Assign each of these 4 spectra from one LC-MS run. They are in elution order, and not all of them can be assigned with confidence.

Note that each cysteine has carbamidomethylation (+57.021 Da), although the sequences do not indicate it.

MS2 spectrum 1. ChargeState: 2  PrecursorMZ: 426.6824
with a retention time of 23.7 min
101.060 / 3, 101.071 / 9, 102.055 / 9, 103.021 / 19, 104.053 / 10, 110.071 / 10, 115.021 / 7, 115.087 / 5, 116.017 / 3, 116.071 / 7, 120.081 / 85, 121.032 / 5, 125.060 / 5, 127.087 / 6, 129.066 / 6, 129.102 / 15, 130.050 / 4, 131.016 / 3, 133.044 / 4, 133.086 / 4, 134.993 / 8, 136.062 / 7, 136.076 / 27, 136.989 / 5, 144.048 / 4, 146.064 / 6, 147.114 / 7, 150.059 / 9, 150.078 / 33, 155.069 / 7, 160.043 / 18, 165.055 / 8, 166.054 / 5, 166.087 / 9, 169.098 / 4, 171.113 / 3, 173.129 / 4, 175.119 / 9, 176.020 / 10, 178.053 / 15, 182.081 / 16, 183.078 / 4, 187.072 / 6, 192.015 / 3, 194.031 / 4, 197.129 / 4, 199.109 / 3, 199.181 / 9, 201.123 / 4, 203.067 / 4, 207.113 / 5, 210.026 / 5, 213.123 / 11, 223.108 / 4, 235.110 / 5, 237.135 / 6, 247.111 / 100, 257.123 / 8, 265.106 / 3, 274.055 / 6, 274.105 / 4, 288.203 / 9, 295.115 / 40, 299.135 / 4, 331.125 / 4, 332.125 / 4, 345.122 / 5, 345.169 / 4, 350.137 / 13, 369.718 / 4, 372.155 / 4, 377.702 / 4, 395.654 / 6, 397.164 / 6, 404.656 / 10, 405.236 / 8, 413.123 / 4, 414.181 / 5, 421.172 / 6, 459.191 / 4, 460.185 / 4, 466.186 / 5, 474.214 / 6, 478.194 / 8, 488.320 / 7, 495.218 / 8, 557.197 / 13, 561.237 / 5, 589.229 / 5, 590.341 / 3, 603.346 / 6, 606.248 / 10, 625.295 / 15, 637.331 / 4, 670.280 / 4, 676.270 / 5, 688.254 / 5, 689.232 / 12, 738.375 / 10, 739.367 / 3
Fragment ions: 150.059 = y1 +M, 247.111 = y2 +P, 235.110 = b2 +FS, 350.137 = b3 +D, 421.172 = b4 +A, 478.194 = b5 +G, 606.248 = b6 +Q, 414.181 = y4-H2O, 688.254 = y7-NH3, 332.125 = b3-H2O, 460.185 = b5-H2O, 589.229 = b6-NH3, 207.113 = a2, 257.123 = internal AGQ, 274.105 = internal SDA, 331.125 = internal SDAG, 372.155 = internal DAGQ, 101.071 = immonium Q, 104.053 = immonium M, 120.081 = immonium F
What it could be:
1. FSDAGQPM [98%]
Chemical formula: C36H53N9O13S
Protein match: Nucleosome assembly protein 1-like 1 (NAP1L1, P55209)
Protein positions: 203-210
Cleavage: one end was not made by the enzyme
Order taken from the database: F1-S2

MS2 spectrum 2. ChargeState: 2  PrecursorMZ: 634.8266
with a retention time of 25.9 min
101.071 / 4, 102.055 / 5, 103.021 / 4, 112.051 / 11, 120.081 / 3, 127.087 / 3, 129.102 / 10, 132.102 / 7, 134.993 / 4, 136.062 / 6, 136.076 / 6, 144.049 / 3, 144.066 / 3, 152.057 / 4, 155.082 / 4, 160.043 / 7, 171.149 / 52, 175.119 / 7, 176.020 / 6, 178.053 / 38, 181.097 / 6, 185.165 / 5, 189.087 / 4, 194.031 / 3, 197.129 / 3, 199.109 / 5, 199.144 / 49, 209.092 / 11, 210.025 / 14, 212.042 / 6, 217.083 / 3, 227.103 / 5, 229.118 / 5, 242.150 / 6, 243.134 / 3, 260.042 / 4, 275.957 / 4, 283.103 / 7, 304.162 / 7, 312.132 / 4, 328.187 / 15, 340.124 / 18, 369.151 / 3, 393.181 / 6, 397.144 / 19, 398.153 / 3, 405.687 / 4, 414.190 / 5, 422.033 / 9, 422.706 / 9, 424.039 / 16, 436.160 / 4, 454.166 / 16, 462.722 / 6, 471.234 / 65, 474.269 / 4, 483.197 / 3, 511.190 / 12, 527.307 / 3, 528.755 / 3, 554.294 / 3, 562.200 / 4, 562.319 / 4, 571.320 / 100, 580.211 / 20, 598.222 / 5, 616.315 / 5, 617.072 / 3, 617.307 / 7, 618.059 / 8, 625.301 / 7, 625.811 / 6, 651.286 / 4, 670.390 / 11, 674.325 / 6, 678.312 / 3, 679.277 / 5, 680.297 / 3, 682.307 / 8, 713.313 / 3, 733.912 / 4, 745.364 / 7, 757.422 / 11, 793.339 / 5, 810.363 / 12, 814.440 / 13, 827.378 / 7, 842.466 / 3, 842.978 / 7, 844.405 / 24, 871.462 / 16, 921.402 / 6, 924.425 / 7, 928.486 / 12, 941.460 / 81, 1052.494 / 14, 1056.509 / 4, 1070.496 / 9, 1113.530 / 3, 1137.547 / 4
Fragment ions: 132.102 = y1 +L, 844.405 = y7, 422.706 = y7++, 941.460 = y8 +P, 471.234 = y8++, 1070.496 = y9 +E, 199.144 = b2 +VV, 328.187 = b3 +E, 1137.547 = b10, 242.150 = y2-H2O, 243.134 = y2-NH3, 827.378 = y7-NH3, 414.190 = y7-NH3++, 924.425 = y8-NH3, 462.722 = y8-NH3++, 1052.494 = y9-H2O, 171.149 = a2, 625.811 = p-H2O++, 682.307 = internal PPEKDD, 713.313 = internal PEKDDQ, 101.071 = immonium Q, 102.055 = immonium E
What it could be:
1. VVEPPEKDDQL [50%]

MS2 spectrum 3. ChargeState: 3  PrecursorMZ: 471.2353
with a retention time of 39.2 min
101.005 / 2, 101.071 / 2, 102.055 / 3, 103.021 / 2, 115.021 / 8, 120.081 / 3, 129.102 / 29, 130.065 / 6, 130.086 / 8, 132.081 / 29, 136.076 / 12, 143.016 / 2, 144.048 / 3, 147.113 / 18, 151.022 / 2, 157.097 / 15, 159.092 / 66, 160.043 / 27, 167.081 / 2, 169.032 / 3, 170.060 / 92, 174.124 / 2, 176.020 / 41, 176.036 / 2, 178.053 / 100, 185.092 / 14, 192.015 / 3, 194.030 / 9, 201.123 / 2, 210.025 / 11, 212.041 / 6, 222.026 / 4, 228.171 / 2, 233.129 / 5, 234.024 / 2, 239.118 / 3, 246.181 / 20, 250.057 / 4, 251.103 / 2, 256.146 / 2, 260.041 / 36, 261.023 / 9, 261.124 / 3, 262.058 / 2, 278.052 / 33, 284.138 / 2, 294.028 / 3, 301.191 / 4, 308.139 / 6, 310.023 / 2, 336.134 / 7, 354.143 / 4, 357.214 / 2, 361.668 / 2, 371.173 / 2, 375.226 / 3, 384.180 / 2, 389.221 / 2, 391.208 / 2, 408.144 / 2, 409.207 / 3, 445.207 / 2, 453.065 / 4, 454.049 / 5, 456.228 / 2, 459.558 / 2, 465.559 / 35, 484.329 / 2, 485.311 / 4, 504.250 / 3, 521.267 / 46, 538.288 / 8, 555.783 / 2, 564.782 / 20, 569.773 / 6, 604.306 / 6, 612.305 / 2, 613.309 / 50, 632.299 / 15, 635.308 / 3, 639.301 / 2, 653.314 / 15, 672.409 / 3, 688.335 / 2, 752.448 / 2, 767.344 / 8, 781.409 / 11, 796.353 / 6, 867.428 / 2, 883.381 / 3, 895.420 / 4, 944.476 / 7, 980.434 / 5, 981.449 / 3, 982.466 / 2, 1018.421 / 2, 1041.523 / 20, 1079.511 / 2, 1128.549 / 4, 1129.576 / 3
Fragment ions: 147.113 = y1 +K, 246.181 = y2 +V, 375.226 = y3 +E, 538.288 = y4 +Y, 653.314 = y5 +D, 781.409 = y6 +K, 391.208 = y6++, 944.476 = y7 +Y, 1041.523 = y8 +P, 521.267 = y8++, 1128.549 = y9 +S, 564.782 = y9++, 613.309 = y10++ +P, 409.207 = y10+++, 284.138 = b2 +WP, 371.173 = b3 +S, 129.102 = y1-H2O, 130.086 = y1-NH3, 228.171 = y2-H2O, 357.214 = y3-H2O, 635.308 = y5-H2O, 555.783 = y9-H2O++, 604.306 = y10-H2O++, 256.146 = a2, 465.559 = p-NH3+++, 389.221 = internal PYK, 408.144 = internal DYE, 445.207 = internal PSPY, 504.250 = internal PYKD, 688.335 = internal PSPYKD, 796.353 = internal PYKDYE, 102.055 = immonium E, 136.076 = immonium Y, 159.092 = immonium W
What it could be:
1. WPSPYKDYEVK [99%]
Chemical formula: C68H94N14O19
Protein match: Retinoic acid-induced protein 3 (GPRC5A, Q8NFJ5)
Protein positions: 343-353
Cleavage: one end was not made by the enzyme
Order taken from the database: none

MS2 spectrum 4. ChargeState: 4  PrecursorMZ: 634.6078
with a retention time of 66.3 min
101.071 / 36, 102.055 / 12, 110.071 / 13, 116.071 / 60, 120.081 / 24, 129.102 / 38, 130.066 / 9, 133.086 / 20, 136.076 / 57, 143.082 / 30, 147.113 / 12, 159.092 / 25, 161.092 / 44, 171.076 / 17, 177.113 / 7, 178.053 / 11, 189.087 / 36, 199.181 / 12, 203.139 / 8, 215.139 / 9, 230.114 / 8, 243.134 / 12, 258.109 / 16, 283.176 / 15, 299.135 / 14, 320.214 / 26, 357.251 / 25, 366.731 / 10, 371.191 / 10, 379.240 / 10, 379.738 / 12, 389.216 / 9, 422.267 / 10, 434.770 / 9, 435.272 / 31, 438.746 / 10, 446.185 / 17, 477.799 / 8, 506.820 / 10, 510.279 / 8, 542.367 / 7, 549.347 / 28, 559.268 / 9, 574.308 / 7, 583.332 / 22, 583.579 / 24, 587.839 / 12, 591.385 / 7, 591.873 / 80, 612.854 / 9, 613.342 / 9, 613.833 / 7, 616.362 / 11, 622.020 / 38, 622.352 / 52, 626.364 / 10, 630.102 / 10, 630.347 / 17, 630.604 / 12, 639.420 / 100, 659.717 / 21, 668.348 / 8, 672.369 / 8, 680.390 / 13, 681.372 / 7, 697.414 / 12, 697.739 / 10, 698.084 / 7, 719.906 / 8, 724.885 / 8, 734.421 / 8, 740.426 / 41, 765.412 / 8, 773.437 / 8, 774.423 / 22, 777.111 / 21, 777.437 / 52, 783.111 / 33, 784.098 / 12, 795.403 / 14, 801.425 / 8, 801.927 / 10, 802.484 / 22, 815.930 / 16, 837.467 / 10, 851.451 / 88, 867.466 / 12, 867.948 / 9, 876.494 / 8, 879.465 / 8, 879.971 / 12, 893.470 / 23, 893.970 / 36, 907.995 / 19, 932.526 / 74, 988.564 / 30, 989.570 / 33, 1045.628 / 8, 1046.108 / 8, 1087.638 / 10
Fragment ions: 147.113 = y1 +K, 357.251 = y3 +PL, 542.367 = y5 +GK, 639.420 = y6 +P, 320.214 = y6++, 802.484 = y7 +Y, 988.564 = y8 +W, 1087.638 = y9 +V, 932.526 = y15++, 622.020 = y15+++, 659.717 = y16+++ +I, 697.414 = y17+++ +I, 740.426 = y18+++ +E, 783.111 = y19+++ +Q, 189.087 = b2 +ST, 446.185 = b4 +QE, 559.268 = b5 +I, 668.348 = b11++, 724.885 = b12++ +L, 774.423 = b13++ +V, 867.466 = b14++ +W, 129.102 = y1-H2O, 171.076 = b2-H2O, 299.135 = b3-H2O, 765.412 = b13-H2O++, 161.092 = a2, 630.102 = p-H2O++++, 630.347 = p-NH3++++, 283.176 = internal PGK, 371.191 = internal QEI, 101.071 = immonium Q, 102.055 = immonium E, 110.071 = immonium H, 136.076 = immonium Y, 159.092 = immonium W, 622.352 = y15+++ iso1, 630.604 = p-NH3++++ iso1, 989.570 = y8 iso1
What it could be:
1. STQEIIPCRIHLVWYPGKPLK [99%]
Chemical formula: C118H187N31O29S
Protein match: Retinoic acid receptor responder protein 1 (RARRES1, P49788)
Protein positions: 243-263
Cleavage: one end was not made by the enzyme
Order taken from the database: S1-T2, P7-H11, G17-K18, P19-L20

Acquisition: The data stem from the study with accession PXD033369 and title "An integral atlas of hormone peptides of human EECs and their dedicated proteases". Sampled organism(s): Homo sapiens. The sample: genotype: PCSK1 and PCSK2 double knockout. Cleavage enzyme: trypsin. Which instrument? Orbitrap Exploris 480.